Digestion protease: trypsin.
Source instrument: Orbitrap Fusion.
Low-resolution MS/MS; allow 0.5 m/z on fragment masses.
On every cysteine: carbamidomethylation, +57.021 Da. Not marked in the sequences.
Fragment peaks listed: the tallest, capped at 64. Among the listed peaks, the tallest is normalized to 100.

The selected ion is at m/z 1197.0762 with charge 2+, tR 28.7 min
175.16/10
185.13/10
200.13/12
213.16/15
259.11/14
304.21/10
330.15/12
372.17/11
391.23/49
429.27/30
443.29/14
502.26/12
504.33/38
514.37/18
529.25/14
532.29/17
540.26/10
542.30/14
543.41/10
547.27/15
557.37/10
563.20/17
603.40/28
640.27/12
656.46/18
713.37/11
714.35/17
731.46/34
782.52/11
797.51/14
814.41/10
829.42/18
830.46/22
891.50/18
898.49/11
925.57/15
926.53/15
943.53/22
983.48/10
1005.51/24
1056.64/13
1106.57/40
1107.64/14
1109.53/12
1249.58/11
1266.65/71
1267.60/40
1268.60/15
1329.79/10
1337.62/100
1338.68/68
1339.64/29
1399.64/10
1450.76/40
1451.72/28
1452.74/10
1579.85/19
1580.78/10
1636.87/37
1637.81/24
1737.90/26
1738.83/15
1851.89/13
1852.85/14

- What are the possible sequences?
  IVTDLNTGEIACTNCGAVLSER (99%)

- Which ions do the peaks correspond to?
  175.16  y1+
185.13  a2+
213.16  b2+
304.21  y2+
391.23  y3+
429.27  b4+
504.33  y4+
514.37  a5+
542.30  b5+
603.40  y5+
656.46  b6+
713.37  y7-H2O+
714.35  y7-NH3+
731.46  y7+
797.51  b8-NH3+
814.41  b8+
891.50  y8+
925.57  b9-H2O+
926.53  b9-NH3+
943.53  b9+
1005.51  y9+
1056.64  b10+
1106.57  y10+
1107.64  y10+ isotope
1249.58  y11-NH3+
1266.65  y11+
1267.60  y11+ isotope
1337.62  y12+
1338.68  y12+ isotope
1450.76  y13+
1451.72  y13+ isotope
1579.85  y14+
1580.78  y14+ isotope
1636.87  y15+
1637.81  y15+ isotope
1737.90  y16+
1738.83  y16+ isotope
1851.89  y17+
1852.85  y17+ isotope